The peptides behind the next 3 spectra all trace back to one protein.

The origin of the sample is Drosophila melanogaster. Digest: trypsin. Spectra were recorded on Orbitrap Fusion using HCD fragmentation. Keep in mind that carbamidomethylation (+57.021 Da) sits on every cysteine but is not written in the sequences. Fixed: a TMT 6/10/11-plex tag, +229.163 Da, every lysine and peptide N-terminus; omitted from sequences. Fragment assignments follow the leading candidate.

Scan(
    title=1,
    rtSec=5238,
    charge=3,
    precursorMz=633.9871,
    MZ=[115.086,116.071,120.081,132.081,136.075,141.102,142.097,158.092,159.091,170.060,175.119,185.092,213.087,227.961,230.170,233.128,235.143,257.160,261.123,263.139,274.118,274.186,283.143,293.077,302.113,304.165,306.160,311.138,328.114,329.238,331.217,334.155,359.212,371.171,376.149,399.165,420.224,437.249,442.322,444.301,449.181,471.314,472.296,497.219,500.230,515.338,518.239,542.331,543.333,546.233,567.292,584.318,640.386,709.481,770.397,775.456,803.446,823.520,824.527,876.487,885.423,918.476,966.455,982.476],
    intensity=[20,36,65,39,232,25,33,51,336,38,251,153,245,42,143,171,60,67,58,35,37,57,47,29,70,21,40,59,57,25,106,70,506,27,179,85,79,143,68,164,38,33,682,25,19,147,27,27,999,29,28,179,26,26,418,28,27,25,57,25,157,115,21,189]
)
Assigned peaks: 175.12 y1+, 274.19 y2+, 437.25 y3+, 584.32 y4+, 770.40 y5+, 885.42 y6+, 982.48 y7+, 359.21 b1+, 472.30 b2+, 543.33 b3+, 640.39 b4+, 803.45 b5+, 918.48 b6+, 158.09 y1-NH3+, 257.16 y2-NH3+, 420.22 y3-NH3+, 567.29 y4-NH3+, 331.22 a1+, 444.30 a2+, 515.34 a3+, 775.46 a5+, 185.09 int DP-CO, 213.09 int DP, 233.13 int PY-CO, 235.14 int YV-CO, 261.12 int PY, 263.14 int YV, 274.12 int DW-CO, 283.14 int FY-CO, 302.11 int DW, 306.16 int WF-CO, 311.14 int FY, 328.11 int DPD, 334.16 int WF, 376.15 int PYD, 399.17 int PDW, 449.18 int DWF, 497.22 int WFY, 546.23 int PDWF, 120.08 imm. F, 136.08 imm. Y, 159.09 imm. W, 230.17 tag ion
Shortlist:
* ELAPYDPDWFYVR [99%]

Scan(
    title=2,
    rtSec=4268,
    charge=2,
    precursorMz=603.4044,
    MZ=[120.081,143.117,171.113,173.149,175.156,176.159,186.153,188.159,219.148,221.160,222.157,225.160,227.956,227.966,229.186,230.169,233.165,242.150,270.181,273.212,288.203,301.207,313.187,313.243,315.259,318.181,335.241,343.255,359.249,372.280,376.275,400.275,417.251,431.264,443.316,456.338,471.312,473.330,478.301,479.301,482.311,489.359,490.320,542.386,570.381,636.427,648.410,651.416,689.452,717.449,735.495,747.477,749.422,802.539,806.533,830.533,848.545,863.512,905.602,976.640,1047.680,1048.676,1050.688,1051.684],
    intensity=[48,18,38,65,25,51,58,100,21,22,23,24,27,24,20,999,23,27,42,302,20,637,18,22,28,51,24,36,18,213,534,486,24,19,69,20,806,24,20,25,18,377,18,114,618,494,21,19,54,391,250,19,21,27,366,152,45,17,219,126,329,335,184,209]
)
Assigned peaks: 376.28 y1+, 489.36 y2+, 636.43 y3+, 735.50 y4+, 806.53 y5+, 905.60 y6+, 301.21 b1+, 400.28 b2+, 471.31 b3+, 570.38 b4+, 717.45 b5+, 830.53 b6+, 359.25 y1-NH3+, 273.21 a1+, 372.28 a2+, 443.32 a3+, 542.39 a4+, 689.45 a5+, 802.54 a6+, 143.12 int VA-CO, 171.11 int VA, 270.18 int VAV, 318.18 int AVF, 417.25 int VAVF, 431.26 int AVFL, 120.08 imm. F, 230.17 tag ion
Shortlist:
* AVAVFLK [99%]

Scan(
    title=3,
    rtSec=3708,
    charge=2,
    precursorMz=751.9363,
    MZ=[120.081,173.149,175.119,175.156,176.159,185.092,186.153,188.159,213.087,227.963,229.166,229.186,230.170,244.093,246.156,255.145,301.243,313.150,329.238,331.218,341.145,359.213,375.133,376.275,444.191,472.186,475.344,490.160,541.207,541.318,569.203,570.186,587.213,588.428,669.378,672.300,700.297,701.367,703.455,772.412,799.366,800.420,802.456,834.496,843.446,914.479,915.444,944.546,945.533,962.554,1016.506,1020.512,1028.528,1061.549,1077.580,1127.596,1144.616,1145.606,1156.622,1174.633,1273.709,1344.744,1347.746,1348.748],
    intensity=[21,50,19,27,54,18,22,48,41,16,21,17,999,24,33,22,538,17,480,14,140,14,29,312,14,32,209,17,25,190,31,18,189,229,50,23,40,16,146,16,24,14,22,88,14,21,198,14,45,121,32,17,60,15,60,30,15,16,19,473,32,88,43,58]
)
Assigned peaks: 376.28 y1+, 475.34 y2+, 588.43 y3+, 703.46 y4+, 834.50 y5+, 962.55 y6+, 1077.58 y7+, 1174.63 y8+, 329.24 b1+, 541.32 b3+, 669.38 b4+, 800.42 b5+, 915.44 b6+, 1028.53 b7+, 1127.60 b8+, 944.55 y6-H2O+, 945.53 y6-NH3+, 1156.62 y8-H2O+, 301.24 a1+, 185.09 int PD-CO, 213.09 int PD, 244.09 int DQ, 341.15 int PDQ, 375.13 int DQM, 472.19 int PDQM, 490.16 int DQMD, 587.21 int PDQMD, 700.30 int PDQMDI, 230.17 tag ion
Shortlist:
* VPDQMDIVK [99%]

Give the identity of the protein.
Small ribosomal subunit protein eS19A (RpS19a, P39018).

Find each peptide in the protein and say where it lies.
AVAVFLK (17-23), VPDQMDIVK (30-38), ELAPYDPDWFYVR (44-56).

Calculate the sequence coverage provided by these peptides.
Covered: 29 of 156 residues = 19%.